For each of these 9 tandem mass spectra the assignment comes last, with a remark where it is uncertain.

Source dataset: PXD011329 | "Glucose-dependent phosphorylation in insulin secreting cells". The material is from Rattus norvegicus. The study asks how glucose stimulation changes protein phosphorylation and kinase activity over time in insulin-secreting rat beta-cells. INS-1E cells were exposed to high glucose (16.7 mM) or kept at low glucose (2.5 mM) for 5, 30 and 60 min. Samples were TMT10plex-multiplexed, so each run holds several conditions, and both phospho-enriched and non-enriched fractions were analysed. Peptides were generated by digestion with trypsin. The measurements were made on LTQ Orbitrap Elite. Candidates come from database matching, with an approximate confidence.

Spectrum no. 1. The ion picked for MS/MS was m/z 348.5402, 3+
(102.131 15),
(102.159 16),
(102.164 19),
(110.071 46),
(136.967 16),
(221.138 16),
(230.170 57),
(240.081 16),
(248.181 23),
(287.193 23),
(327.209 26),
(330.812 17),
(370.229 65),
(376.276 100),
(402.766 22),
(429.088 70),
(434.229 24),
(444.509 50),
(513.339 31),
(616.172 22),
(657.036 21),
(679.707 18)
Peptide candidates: no confident match

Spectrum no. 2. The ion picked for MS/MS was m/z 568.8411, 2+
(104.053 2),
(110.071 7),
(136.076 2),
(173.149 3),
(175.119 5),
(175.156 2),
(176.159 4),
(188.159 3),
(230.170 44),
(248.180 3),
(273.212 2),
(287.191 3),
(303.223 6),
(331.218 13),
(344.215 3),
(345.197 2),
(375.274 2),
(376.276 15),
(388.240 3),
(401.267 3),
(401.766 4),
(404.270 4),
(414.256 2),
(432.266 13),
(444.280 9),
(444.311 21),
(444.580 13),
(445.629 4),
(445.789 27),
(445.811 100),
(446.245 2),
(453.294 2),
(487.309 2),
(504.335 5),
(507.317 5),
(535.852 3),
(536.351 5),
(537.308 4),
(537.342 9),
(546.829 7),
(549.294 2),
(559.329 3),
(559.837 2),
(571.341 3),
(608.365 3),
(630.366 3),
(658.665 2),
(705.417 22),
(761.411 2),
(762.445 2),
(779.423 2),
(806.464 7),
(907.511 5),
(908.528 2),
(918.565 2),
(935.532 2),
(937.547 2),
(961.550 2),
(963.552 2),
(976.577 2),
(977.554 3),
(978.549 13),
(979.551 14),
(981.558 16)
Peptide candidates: unassigned

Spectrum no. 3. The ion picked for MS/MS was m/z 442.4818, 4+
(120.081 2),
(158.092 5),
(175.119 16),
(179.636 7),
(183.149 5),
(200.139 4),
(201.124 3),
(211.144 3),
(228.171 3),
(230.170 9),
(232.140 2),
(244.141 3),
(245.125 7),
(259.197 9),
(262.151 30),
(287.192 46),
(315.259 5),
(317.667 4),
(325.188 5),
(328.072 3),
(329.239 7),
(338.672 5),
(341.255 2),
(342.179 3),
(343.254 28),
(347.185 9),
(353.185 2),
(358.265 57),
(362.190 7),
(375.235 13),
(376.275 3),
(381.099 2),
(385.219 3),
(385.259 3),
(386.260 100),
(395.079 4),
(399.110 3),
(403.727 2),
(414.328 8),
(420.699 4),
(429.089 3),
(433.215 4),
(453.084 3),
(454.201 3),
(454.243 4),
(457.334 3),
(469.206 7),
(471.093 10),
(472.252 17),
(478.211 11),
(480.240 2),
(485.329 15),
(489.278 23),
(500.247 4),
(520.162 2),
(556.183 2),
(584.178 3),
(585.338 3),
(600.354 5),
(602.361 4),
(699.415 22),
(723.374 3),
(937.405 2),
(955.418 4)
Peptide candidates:
1. [+42.0106]-PWDTRPC[+57.0215]LVSQPLR (very low)
Fragment ions: y1-NH3 (158.092), y1 (175.119), y3 (385.259), b7-H2O(2+) (469.206), b7(2+) (478.211), y5 (600.354), y6 (699.415), b7-H2O (937.405), b7 (955.418)

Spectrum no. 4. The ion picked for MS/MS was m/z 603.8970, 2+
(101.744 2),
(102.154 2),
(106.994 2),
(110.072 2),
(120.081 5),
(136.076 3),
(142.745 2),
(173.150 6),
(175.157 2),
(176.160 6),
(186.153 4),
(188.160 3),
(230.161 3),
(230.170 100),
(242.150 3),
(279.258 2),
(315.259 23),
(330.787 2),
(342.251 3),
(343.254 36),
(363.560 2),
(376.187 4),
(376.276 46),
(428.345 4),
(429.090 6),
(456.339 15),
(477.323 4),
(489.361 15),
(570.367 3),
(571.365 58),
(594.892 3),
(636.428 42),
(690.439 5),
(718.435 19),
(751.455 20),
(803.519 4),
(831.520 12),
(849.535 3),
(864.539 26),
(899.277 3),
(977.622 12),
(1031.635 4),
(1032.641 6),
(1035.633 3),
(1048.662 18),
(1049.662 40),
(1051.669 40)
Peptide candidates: unknown

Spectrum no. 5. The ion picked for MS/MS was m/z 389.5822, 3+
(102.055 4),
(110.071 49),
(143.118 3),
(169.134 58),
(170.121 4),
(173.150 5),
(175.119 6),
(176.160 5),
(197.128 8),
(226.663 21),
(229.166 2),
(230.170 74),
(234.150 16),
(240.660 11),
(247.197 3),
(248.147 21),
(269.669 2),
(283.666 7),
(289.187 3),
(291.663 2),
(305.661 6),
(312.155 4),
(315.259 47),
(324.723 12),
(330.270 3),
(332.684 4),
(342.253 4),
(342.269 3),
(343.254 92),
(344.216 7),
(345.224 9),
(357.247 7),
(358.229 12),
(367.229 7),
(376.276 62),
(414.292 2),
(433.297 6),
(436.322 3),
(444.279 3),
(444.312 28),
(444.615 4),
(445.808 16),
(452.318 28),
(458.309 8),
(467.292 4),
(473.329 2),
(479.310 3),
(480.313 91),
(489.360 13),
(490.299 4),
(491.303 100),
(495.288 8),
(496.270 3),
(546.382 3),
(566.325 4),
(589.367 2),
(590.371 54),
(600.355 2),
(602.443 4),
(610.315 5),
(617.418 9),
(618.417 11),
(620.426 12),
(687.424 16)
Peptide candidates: none found

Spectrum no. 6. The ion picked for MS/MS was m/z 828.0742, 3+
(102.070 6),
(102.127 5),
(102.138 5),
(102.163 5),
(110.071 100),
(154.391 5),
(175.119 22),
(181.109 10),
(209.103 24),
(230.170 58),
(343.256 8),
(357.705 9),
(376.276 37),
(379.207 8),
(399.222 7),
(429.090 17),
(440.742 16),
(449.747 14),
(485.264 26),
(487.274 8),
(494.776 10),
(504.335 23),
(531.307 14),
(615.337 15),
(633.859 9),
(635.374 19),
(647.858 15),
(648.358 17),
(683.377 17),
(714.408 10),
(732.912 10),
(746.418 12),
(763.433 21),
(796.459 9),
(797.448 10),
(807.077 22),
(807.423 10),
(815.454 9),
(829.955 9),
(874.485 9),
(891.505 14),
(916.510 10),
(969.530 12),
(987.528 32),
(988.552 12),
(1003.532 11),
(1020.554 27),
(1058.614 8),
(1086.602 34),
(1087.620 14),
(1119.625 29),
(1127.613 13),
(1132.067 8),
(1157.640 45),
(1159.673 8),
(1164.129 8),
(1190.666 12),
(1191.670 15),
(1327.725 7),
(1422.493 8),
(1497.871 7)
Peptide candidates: none found

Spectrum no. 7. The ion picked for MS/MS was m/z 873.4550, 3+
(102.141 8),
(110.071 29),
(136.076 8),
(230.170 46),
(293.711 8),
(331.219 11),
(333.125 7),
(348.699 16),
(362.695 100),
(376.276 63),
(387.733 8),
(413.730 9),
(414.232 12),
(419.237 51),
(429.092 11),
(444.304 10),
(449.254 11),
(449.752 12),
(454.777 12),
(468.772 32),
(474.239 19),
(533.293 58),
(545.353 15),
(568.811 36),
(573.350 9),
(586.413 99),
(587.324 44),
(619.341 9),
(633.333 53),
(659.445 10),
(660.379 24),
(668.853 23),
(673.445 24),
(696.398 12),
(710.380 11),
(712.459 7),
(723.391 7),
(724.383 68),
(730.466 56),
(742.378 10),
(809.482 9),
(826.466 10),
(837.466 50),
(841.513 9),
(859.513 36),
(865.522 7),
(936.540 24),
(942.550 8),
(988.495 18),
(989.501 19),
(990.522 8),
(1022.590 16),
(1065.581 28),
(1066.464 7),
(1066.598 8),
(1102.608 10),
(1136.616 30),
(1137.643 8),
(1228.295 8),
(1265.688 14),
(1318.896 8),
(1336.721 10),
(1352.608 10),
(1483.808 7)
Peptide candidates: unknown

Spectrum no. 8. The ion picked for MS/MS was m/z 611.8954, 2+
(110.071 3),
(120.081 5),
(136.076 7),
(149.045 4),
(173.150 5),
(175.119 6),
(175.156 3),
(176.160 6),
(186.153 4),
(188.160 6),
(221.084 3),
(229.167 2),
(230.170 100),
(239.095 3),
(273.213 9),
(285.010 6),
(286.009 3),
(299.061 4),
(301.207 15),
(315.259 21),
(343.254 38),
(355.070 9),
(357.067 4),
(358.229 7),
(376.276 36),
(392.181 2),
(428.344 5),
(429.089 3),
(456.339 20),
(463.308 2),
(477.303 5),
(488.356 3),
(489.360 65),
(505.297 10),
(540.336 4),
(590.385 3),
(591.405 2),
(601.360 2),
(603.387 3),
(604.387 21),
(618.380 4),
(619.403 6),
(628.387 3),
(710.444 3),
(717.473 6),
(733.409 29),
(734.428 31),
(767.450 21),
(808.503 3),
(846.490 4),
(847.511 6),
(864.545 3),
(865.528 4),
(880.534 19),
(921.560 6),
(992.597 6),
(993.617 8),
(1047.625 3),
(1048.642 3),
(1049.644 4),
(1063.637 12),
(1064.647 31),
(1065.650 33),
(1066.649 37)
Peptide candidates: unassigned

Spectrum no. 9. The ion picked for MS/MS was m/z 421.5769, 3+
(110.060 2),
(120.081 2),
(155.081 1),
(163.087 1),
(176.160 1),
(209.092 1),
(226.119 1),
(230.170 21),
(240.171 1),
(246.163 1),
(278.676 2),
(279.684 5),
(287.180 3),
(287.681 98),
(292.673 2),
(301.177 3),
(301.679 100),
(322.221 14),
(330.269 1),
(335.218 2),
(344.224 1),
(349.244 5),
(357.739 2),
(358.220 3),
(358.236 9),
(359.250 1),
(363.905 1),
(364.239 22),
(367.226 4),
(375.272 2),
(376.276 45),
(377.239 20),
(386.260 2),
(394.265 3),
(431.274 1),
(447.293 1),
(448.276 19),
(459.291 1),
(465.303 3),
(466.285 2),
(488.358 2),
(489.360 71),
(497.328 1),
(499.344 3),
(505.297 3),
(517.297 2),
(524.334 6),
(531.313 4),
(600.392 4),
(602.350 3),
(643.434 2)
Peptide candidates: unidentified